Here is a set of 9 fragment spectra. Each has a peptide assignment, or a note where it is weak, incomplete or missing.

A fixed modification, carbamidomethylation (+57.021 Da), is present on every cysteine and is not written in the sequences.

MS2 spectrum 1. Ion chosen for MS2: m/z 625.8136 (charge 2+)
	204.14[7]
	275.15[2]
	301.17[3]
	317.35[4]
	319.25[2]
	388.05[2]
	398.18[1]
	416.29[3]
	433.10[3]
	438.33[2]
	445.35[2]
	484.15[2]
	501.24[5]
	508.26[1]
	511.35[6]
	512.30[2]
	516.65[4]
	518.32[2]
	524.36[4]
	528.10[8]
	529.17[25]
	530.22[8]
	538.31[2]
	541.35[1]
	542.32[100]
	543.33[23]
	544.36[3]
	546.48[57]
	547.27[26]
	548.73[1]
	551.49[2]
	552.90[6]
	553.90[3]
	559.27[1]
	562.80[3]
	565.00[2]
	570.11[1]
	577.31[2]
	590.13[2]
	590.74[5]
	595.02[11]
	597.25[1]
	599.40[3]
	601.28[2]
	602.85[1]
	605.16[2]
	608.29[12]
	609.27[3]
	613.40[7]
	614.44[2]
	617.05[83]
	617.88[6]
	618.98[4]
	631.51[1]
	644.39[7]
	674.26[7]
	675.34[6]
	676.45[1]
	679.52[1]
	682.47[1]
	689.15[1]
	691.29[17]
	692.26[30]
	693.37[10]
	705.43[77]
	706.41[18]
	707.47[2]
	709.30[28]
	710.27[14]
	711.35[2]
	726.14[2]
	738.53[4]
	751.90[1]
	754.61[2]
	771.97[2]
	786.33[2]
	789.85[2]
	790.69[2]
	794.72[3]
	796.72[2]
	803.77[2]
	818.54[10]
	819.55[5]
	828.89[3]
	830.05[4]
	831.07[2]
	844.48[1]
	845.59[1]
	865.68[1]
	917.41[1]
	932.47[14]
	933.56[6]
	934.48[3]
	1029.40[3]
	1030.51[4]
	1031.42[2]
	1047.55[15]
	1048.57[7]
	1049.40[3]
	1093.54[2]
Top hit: none found

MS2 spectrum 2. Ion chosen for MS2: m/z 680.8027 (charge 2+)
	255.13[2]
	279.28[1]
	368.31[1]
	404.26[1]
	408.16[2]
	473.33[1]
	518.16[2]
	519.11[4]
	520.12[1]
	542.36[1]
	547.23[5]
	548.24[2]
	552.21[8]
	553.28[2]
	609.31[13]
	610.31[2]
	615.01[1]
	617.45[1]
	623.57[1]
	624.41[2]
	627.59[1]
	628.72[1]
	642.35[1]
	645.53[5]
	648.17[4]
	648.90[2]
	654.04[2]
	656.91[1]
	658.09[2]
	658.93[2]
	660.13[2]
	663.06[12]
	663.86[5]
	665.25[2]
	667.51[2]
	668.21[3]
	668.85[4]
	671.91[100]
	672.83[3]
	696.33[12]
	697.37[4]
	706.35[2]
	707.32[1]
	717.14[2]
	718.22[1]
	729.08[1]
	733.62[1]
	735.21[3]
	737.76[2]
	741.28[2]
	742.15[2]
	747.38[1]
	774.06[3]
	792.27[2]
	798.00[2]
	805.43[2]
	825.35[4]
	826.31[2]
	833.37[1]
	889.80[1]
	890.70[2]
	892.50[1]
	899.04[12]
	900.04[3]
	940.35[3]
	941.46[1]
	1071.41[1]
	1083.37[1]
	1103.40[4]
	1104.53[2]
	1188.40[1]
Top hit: unknown

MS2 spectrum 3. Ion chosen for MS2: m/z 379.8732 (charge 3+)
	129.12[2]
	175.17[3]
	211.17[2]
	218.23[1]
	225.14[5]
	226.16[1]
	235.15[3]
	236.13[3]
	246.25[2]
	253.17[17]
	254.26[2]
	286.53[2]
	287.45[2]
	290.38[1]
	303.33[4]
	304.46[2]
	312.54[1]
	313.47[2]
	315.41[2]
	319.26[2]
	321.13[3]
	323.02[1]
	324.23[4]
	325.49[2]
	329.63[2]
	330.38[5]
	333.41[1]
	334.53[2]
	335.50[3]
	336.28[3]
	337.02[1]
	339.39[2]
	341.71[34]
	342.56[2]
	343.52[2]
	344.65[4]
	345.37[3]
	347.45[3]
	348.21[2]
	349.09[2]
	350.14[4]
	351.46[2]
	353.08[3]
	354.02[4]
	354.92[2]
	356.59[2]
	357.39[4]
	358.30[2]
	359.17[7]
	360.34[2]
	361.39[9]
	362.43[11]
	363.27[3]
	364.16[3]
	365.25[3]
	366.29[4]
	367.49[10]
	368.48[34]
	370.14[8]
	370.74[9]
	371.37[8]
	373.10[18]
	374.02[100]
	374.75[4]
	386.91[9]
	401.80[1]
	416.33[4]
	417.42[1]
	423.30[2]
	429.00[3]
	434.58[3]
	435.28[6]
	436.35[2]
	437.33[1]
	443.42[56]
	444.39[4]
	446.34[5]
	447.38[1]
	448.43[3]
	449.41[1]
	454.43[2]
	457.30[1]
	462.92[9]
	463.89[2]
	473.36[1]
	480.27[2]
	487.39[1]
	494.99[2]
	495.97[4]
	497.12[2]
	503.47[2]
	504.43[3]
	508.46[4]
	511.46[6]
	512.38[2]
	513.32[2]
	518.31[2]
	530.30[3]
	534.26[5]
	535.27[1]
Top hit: DHINQNLKR 0.90
Monoisotopic mass: 1136.6051 Da | Explained intensity: 41% | Order not shown by the fragments: N4-Q5, L7-K8
Ion assignments: y(1) at 175.17 | b(2) at 253.17 | y(8) 3+ at 341.71 | p-H2O 3+ at 374.02 | y(6) 2+ at 386.91 | y(3) at 416.33 | y(3) iso1 at 417.42 | y(7) 2+ at 443.42 | y(4) at 530.30

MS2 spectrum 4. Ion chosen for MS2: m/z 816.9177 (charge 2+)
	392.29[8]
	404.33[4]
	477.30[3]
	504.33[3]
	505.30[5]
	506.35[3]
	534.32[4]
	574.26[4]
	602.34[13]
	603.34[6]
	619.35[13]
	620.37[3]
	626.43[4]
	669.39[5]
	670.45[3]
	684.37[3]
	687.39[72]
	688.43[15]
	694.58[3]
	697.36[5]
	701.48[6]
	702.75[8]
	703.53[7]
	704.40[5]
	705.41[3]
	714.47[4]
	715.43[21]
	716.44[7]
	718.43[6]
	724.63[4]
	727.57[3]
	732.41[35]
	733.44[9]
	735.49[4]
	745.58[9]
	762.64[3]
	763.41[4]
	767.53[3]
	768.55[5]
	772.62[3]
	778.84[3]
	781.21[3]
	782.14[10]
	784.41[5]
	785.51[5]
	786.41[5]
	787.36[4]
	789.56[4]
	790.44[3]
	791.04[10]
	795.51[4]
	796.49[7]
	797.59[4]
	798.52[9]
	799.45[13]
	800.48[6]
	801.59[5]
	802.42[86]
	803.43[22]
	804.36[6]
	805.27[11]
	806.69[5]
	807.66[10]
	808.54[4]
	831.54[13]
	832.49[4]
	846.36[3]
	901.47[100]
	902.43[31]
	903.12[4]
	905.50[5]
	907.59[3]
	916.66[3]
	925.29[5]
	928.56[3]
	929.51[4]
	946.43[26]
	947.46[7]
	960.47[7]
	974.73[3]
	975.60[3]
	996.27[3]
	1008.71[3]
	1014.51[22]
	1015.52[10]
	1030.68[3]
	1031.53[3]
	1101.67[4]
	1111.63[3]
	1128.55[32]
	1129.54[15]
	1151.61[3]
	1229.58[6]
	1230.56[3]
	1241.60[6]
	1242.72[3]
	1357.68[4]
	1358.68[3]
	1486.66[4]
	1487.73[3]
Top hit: none found

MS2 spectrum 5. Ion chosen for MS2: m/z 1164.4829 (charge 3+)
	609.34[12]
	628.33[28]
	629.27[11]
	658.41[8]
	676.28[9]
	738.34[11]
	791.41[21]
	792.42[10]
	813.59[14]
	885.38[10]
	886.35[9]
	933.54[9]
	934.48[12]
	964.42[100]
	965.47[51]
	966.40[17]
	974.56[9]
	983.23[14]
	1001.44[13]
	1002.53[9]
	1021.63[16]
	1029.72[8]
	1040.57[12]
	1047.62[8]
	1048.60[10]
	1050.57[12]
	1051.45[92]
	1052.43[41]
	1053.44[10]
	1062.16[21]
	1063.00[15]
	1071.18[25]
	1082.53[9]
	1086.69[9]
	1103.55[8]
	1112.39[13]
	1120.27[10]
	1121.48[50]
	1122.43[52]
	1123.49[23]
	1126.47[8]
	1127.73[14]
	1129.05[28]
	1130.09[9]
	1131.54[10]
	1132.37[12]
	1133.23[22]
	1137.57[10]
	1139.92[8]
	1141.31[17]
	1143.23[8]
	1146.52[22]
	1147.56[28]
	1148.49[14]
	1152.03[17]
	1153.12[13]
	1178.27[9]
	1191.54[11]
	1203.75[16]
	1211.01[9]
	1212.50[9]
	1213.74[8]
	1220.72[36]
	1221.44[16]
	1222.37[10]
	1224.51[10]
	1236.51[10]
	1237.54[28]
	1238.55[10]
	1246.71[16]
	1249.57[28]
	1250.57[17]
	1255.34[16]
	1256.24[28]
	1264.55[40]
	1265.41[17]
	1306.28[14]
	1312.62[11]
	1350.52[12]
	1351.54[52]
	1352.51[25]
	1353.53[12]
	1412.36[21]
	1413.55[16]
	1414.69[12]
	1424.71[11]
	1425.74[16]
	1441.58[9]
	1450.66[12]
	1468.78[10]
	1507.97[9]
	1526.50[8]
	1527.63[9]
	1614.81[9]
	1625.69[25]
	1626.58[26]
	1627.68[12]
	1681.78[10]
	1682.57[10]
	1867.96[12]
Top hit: unidentified

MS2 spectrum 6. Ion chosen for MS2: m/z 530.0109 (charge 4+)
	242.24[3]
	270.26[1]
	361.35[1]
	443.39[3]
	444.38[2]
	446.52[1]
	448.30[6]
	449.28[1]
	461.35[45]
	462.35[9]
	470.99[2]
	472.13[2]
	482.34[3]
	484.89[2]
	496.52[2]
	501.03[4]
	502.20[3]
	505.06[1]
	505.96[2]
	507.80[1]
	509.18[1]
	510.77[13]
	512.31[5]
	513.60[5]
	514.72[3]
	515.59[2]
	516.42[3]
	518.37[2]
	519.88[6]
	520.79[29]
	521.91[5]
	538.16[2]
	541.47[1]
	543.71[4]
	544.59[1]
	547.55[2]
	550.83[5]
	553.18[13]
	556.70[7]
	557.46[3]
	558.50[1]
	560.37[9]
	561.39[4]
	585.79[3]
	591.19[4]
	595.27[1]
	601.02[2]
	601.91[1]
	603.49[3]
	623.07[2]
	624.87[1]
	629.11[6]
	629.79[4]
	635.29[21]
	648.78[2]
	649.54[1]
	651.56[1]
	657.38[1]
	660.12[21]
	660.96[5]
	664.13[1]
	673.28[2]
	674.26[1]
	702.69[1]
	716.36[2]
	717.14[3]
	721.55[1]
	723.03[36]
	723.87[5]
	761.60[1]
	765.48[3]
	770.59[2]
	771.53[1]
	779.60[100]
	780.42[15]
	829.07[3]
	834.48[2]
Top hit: no peptide assigned

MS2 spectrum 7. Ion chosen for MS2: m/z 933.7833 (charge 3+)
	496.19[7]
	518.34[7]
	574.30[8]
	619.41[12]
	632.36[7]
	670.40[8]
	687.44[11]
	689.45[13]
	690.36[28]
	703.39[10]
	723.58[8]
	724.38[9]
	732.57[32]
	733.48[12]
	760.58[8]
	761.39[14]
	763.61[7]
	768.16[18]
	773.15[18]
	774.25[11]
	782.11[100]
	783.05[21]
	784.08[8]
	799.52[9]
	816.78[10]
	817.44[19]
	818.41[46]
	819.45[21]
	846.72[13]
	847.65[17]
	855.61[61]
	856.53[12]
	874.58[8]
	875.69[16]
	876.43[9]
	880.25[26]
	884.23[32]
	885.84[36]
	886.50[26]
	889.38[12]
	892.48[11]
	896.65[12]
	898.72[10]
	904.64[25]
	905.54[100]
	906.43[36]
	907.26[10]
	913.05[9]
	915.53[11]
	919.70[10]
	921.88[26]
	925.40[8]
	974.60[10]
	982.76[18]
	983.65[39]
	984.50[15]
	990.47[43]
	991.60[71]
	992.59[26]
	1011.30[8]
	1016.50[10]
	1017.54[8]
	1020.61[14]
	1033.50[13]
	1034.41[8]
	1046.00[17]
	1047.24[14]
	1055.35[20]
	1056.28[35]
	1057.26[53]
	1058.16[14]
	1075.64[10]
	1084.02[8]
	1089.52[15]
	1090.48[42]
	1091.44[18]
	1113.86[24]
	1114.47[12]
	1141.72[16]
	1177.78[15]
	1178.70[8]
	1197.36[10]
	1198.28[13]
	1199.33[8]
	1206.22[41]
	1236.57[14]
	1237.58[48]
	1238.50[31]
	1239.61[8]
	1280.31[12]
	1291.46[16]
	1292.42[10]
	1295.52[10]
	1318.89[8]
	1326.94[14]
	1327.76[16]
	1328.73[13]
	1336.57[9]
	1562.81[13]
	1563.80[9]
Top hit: unknown

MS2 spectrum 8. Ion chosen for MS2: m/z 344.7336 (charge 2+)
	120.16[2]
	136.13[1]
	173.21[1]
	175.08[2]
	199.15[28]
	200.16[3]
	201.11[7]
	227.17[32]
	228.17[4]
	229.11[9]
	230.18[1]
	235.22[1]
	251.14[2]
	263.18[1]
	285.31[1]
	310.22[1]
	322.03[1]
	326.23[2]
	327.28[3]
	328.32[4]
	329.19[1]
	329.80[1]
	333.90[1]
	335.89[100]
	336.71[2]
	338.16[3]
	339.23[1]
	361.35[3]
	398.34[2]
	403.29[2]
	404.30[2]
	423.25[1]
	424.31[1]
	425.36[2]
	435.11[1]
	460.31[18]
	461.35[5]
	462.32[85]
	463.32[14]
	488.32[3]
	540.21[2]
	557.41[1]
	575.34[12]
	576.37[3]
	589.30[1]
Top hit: unidentified

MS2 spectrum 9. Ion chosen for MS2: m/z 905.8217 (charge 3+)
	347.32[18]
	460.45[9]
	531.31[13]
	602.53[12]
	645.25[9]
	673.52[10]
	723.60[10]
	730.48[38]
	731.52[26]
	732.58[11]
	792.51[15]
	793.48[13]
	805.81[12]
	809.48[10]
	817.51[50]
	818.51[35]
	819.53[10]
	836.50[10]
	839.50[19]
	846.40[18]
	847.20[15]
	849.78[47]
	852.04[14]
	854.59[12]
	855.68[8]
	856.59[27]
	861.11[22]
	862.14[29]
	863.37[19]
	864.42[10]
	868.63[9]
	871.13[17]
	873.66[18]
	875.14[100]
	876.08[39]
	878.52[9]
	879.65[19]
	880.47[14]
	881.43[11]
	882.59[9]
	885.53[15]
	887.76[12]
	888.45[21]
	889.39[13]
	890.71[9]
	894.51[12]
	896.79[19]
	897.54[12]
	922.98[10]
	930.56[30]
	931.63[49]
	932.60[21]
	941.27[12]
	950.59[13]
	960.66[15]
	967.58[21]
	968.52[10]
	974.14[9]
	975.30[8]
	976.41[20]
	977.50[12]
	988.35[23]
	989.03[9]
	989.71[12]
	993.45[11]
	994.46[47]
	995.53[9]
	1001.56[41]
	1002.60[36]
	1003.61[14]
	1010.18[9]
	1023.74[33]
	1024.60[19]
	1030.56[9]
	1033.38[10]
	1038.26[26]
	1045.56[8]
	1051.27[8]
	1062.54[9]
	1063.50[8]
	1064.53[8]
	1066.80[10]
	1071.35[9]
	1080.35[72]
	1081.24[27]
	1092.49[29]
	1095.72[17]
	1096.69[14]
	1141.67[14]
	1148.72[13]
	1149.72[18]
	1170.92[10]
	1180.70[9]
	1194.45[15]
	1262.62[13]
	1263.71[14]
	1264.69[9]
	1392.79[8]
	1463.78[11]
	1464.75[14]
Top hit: no confident match

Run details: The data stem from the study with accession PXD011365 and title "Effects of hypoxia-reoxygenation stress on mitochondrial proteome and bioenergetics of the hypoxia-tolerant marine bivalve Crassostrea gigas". The biological source of the sample is Magallana gigas. Proteins were digested with trypsin. Expect fragment mass errors of up to 0.5 m/z.